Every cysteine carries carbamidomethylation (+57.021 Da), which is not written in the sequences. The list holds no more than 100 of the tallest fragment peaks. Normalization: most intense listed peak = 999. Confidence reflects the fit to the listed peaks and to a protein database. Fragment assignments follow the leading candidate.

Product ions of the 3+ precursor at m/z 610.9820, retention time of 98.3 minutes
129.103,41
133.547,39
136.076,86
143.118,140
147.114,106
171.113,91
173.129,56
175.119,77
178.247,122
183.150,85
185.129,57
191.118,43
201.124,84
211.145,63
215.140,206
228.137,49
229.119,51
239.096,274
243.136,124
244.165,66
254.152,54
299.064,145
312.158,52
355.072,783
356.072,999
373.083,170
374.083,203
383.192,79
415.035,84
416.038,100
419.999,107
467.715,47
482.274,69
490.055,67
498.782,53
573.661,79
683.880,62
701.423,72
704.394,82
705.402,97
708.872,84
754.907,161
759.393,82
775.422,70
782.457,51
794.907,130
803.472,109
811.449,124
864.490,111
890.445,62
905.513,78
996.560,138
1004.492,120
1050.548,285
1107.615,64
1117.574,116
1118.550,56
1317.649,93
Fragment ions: 147.11: y1, 775.42: y6, 890.45: y7, 1004.49: y8, 1117.57: y9, 1317.65: y11, 708.87: y12 2+, 759.39: y13 2+, 794.91: y14 2+, 243.14: b2, 129.10: y1-H2O, 215.14: a2
Interpretation: LEATVAEINDELEKEK
Posterior probability: 99%
Modified residues: none
Chemical formula: C78H131N19O31
Theoretical neutral mass: 1829.9258 Da
Precursor error: -0.9 ppm
Bond coverage: 9 of 15
Observed mass: 1829.924 Da
Residues whose order the peaks leave open: L1-E2, A6-E7, E11-E15

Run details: This sample is of Caenorhabditis elegans origin. Cleavage enzyme: trypsin. Instrument = Orbitrap Fusion Lumos; fragmentation = HCD.